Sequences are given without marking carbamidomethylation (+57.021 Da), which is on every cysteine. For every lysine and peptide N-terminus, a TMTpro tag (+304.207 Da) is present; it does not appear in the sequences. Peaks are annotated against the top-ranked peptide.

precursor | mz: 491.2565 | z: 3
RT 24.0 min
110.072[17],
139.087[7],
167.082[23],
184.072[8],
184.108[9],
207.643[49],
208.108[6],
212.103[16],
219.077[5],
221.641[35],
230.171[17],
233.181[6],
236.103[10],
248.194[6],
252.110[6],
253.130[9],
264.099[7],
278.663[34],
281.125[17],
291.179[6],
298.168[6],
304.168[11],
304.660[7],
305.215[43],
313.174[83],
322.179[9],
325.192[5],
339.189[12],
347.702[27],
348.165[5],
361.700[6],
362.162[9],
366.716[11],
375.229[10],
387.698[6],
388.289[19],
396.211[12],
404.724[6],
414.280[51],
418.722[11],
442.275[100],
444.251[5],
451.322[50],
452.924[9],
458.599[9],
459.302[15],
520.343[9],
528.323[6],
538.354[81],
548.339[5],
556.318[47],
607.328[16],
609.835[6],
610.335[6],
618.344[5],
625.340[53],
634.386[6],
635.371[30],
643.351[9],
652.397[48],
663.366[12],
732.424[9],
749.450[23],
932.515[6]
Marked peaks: 451.322 [y1]; 538.354 [y2]; 652.397 [y3]; 749.450 [y4]; 375.229 [y4^2]; 442.275 [b1]; 221.641 [b1^2]; 556.318 [b2]; 278.663 [b2^2]; 362.162 [b3^2]; 520.343 [y2-H2O]; 634.386 [y3-H2O]; 635.371 [y3-NH3]; 732.424 [y4-NH3]; 366.716 [y4-NH3^2]; 932.515 [y6-H3PO4]; 625.340 [b3-H3PO4]; 313.174 [b3-H3PO4^2]; 361.700 [b4-H3PO4^2]; 418.722 [b5-H3PO4^2]; 414.280 [a1]; 528.323 [a2]; 458.599 [precursor-H3PO4^3]; 184.108 [int PN-CO]; 212.103 [int PN]; 110.072 [immonium H]; 305.215 [intact tag]
First choice: HNS(ph)PNSK (high, 99%)
Calculated monoisotopic mass: 1470.7477 Da
Intensity explained: 67%
Cleavages seen: 6 of 6
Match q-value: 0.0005
Species: Plasmodium falciparum
Neutral mass: 1470.748 Da

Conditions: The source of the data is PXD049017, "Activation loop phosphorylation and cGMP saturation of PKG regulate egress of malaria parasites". Taxonomy: Plasmodium falciparum 3D7. Experimental condition: strain: 3D7; material: schizonts; treatment: compound 2 for 2 h then washout for 15 min; extract: phosphopeptides (SMOAC TiO2 and Fe-NTA), high pH reversed-phase fraction; tmt mix: PKG-GFP control, pkg T695A and pkg T695E lines (rapamycin treated), 3 biological x 2 technical replicates; fraction: 4. Cleavage enzyme: trypsin. Note that the data were acquired on Orbitrap Eclipse with HCD fragmentation.